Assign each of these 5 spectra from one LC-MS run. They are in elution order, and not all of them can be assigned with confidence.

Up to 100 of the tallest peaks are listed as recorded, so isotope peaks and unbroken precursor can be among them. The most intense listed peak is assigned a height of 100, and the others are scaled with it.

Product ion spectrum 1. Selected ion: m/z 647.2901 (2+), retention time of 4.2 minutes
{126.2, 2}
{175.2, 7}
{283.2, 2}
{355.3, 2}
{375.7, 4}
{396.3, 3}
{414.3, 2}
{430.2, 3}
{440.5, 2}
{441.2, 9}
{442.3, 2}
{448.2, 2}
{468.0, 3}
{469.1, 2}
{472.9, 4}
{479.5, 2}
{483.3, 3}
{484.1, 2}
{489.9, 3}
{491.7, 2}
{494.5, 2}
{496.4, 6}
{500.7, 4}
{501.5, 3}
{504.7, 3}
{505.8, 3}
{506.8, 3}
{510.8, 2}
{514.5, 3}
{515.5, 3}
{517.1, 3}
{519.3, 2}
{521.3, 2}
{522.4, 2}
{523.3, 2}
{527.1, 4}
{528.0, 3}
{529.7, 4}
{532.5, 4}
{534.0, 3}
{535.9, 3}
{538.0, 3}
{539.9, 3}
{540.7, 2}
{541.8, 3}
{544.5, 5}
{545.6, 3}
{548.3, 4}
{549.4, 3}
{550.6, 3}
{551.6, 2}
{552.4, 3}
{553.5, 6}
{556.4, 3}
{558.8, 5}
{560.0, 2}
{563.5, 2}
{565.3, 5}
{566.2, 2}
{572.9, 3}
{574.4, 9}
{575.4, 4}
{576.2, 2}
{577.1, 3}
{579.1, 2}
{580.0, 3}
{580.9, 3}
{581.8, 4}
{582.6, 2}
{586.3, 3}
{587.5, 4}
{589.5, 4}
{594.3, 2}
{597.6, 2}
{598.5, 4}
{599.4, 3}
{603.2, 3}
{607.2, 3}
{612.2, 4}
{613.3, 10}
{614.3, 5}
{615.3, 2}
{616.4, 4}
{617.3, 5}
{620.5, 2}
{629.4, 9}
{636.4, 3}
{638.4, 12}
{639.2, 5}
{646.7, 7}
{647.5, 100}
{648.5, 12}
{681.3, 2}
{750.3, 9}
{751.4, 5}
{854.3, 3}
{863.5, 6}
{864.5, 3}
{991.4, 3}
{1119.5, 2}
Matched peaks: 175.2 -> y1; 441.2 -> y3; 556.4 -> y4; 613.3 -> y5; 750.3 -> y6; 375.7 -> y6(2+); 863.5 -> y7; 468.0 -> y8(2+); 991.4 -> y9; 496.4 -> y9(2+); 553.5 -> y10(2+); 581.8 -> y11(2+); 681.3 -> b7; 1119.5 -> b11; 638.4 -> parent-H2O(2+); 442.3 -> y3 13C; 614.3 -> y5 13C; 751.4 -> y6 13C; 864.5 -> y7 13C
Possible identities:
- MGNGALHGDHQ[+0.9840]R | probable, 95%
Modifications: deamidation on Q11
Elemental formula: C51H80N20O18S
Calculated monoisotopic mass: 1292.5680 Da
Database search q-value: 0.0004
Protein: Complement C1q tumor necrosis factor-related protein 3 (C1QTNF3, Q9BXJ4)
Protein positions: 222-233
Order not shown by the fragments: H10-Q11

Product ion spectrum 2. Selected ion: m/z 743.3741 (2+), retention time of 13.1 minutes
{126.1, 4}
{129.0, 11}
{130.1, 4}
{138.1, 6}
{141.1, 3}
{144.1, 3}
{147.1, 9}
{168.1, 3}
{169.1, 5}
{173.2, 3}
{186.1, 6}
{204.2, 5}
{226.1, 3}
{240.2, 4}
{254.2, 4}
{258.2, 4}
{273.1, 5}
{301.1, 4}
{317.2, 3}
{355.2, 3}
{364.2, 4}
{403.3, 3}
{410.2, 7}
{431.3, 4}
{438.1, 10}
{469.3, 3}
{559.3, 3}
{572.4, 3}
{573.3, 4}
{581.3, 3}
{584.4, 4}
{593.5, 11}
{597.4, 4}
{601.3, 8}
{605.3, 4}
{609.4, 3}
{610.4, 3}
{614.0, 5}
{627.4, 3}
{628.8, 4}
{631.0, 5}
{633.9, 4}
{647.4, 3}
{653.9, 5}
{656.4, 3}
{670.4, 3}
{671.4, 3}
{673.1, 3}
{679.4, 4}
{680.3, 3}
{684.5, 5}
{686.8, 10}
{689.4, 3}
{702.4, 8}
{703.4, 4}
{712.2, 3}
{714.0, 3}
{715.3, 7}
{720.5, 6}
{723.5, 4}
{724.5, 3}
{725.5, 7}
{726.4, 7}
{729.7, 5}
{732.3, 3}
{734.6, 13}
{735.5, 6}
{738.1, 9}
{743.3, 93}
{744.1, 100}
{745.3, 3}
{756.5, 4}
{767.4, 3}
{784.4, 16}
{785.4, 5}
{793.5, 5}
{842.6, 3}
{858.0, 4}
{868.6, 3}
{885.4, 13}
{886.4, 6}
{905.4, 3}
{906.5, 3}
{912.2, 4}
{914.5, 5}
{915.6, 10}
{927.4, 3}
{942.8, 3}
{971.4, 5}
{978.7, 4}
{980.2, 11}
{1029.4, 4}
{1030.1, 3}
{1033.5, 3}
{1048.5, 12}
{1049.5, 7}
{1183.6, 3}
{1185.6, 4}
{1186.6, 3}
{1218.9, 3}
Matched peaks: 147.1 -> y1; 317.2 -> y3; 431.3 -> y4; 559.3 -> y5; 784.4 -> y7; 885.4 -> y8; 1048.5 -> y9; 1185.6 -> y10; 593.5 -> y10(2+); 301.1 -> b4; 438.1 -> b5; 601.3 -> b6; 702.4 -> b7; 927.4 -> b9; 129.0 -> y1-H2O; 767.4 -> y7-NH3; 573.3 -> a6; 734.6 -> parent-H2O(2+); 703.4 -> b7 13C; 785.4 -> y7 13C; 886.4 -> y8 13C; 1049.5 -> y9 13C; 1186.6 -> y10 13C
Possible identities:
- GSGVHYTPQQNGLK | secure, 99%
Modifications: none
Elemental formula: C64H100N20O21
Calculated monoisotopic mass: 1484.7372 Da
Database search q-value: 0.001
Protein: Ephrin type-A receptor 4 (EPHA4, P54764)
Protein positions: 381-394
Order not shown by the fragments: G1-V4, P8-Q9, G12-L13

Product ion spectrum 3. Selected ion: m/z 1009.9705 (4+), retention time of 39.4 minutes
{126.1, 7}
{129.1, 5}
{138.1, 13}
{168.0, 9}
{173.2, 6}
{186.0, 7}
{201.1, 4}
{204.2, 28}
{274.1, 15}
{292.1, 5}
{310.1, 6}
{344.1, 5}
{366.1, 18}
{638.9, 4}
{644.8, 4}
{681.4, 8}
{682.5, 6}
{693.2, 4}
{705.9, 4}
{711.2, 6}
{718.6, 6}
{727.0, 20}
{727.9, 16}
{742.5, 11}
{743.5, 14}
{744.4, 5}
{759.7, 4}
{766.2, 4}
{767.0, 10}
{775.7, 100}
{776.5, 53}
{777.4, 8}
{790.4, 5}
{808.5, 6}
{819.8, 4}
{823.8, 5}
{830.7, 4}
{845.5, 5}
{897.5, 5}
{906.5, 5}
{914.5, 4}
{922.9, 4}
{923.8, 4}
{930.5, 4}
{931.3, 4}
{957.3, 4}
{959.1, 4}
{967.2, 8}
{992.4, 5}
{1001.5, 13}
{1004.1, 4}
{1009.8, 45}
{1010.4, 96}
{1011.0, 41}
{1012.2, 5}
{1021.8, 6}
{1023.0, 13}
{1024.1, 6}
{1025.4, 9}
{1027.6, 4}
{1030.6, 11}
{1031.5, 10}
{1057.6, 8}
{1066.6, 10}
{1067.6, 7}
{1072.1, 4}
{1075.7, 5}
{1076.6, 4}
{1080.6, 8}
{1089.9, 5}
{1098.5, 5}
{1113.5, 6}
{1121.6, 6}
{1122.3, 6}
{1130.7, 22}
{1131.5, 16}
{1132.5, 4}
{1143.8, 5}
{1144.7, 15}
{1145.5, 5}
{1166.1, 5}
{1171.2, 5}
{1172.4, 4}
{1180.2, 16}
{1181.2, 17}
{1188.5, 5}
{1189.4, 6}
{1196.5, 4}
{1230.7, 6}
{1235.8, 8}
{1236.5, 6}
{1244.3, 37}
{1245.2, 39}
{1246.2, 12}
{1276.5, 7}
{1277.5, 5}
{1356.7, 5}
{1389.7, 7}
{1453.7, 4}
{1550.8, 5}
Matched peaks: 742.5 -> y6; 914.5 -> y8; 1356.7 -> y12; 1453.7 -> y13; 1550.8 -> y14; 775.7 -> y14(2+); 201.1 -> b2; 681.4 -> b6; 959.1 -> b18(2+); 1023.0 -> b19(2+); 1066.6 -> b20(2+); 1130.7 -> b21(2+); 1180.2 -> b22(2+); 1244.3 -> b23(2+); 129.1 -> y1-H2O; 1025.4 -> y9-H2O; 1080.6 -> y20-H2O(2+); 173.2 -> a2
Possible identities:
- SLPMDHPDSSQHGPPFEGQSQVQPPPSQ[+0.9840]EATPLQQEK | favoured, 80%
- SLPMDHPDSSQHGPPFEGQSQVQPPPSQEATPLQQ[+0.9840]EK | outside chance, 5%
- SLPMDHPDSSQHGPPFEGQSQVQPPPSQEATPLQ[+0.9840]QEK | outside chance, 5%
Protein: Extracellular matrix protein 1 (ECM1, Q16610)
Protein positions: 54-90

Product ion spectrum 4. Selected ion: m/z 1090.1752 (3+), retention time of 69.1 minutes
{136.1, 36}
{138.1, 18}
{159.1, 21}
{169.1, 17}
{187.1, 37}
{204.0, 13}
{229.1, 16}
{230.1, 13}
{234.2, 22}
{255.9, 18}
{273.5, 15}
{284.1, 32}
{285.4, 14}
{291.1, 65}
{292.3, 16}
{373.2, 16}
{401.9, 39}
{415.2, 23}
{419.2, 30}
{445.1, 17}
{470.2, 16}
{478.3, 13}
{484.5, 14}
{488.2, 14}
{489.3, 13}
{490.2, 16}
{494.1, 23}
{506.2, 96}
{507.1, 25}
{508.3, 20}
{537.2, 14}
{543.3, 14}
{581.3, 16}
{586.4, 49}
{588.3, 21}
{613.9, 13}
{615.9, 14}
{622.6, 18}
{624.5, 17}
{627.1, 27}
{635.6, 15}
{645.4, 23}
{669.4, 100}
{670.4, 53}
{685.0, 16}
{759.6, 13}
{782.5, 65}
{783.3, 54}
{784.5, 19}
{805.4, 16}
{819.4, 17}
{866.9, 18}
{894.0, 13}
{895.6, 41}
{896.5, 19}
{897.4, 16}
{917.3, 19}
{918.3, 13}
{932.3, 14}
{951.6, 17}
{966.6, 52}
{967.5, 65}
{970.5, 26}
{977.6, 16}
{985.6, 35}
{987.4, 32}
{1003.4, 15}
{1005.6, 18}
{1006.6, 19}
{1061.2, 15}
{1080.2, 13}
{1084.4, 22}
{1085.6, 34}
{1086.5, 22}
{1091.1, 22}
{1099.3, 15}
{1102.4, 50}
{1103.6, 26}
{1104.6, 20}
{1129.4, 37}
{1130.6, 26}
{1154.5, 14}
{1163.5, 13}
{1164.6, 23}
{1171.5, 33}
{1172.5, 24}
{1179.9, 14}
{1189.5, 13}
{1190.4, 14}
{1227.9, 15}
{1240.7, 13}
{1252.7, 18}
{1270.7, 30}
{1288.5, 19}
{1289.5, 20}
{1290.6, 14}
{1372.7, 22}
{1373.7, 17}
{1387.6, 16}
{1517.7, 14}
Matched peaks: 234.2 -> y2; 291.1 -> y3; 419.2 -> y4; 506.2 -> y5; 669.4 -> y6; 782.5 -> y7; 895.6 -> y8; 966.6 -> y9; 1129.4 -> y10; 1372.7 -> y12; 1003.4 -> b9; 1102.4 -> b10; 1189.5 -> b11; 1288.5 -> b12; 1387.6 -> b13; 866.9 -> b16(2+); 488.2 -> y5-H2O; 490.2 -> b4-H2O; 1171.5 -> b11-H2O; 1061.2 -> b19-H2O(2+) or y28(3+); 1517.7 -> b27(2+) or y13-H2O; 136.1 -> Imm-Y; 159.1 -> Imm-W; 507.1 -> y5 13C; 670.4 -> y6 13C; 896.5 -> y8 13C; 1103.6 -> b10 13C; 1130.6 -> y10 13C; 1172.5 -> b11-H2O 13C; 1373.7 -> y12 13C
Possible identities:
- SPHWGSTYSVSVVETDYDQYALLYSQGSK via the M+1 peak | probable, 90%
Modifications: none
Elemental formula: C147H211N35O50
Calculated monoisotopic mass: 3266.5044 Da
Protein: Prostaglandin-H2 D-isomerase (PTGDS, P41222)
Protein positions: 109-137
Order not shown by the fragments: S1-S9, E14-D16, D18-Q19, S28-K29

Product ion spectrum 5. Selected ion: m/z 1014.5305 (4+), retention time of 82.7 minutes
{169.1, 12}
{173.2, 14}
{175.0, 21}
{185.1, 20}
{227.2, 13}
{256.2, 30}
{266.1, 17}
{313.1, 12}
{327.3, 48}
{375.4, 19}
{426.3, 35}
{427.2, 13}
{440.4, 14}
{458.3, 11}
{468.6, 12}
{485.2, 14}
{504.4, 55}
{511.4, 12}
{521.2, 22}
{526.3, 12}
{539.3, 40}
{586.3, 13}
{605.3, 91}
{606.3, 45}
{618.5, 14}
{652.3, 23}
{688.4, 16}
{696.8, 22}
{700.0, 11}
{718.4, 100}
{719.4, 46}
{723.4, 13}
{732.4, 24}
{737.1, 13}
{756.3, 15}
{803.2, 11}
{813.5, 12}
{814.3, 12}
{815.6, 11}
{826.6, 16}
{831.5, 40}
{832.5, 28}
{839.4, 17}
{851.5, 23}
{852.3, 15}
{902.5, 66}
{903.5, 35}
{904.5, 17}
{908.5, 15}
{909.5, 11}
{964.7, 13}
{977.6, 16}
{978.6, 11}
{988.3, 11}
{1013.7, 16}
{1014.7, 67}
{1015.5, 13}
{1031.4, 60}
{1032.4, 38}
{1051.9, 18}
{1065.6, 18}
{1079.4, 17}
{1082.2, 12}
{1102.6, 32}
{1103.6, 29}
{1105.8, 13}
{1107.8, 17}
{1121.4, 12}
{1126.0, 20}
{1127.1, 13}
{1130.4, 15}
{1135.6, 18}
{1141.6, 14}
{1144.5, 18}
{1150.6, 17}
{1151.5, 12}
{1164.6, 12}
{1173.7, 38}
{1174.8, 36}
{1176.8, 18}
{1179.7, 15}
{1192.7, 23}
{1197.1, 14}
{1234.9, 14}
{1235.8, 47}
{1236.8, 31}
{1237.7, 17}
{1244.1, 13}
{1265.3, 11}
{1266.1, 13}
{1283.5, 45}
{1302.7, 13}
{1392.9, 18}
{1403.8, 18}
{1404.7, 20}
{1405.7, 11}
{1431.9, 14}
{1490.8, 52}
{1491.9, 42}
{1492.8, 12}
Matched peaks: 175.0 -> y1; 375.4 -> y3; 504.4 -> y4; 605.3 -> y5; 718.4 -> y6; 831.5 -> y7; 902.5 -> y8; 1102.6 -> y10; 1173.7 -> y11; 1302.7 -> y12; 1431.9 -> y13; 185.1 -> b2; 256.2 -> b3; 327.3 -> b4; 426.3 -> b5; 539.3 -> b6; 851.5 -> b9; 964.7 -> b10; 1235.8 -> b12; 618.5 -> b12(2+); 1403.8 -> b14; 1490.8 -> b15; 813.5 -> y7-H2O; 511.4 -> a6; 427.2 -> b5 13C; 606.3 -> y5 13C; 719.4 -> y6 13C; 852.3 -> b9 13C; 903.5 -> y8 13C; 1236.8 -> b12 13C; 1491.9 -> b15 13C
Possible identities:
- ALAAVLLQALDRPASPPAPSGSQQGPEEEAAEALLTETVR via the M+1 peak | outside chance, 35%
- ALAAVLLQALDRPASPPAPSGSQQ[+0.9840]GPEEEAAEALLTETVR | outside chance, 25%
- ALAAVLLQALDRPASPPAPSGSQ[+0.9840]QGPEEEAAEALLTETVR | outside chance, 20%
- ALAAVLLQALDR[+0.9840]PASPPAPSGSQQGPEEEAAEALLTETVR | outside chance, 5%
Protein: Neurosecretory protein VGF (VGF, O15240)
Protein positions: 81-120

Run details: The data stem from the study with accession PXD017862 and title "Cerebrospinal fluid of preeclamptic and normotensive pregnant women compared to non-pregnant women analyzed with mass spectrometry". The sample is from Homo sapiens. The sample: material: cerebrospinal fluid; clinical group: non-pregnant. Protease for the digest: trypsin. Mass spectrometer Orbitrap Fusion Lumos, fragmentation HCD. The fragment scans are low resolution (about ±0.5 m/z).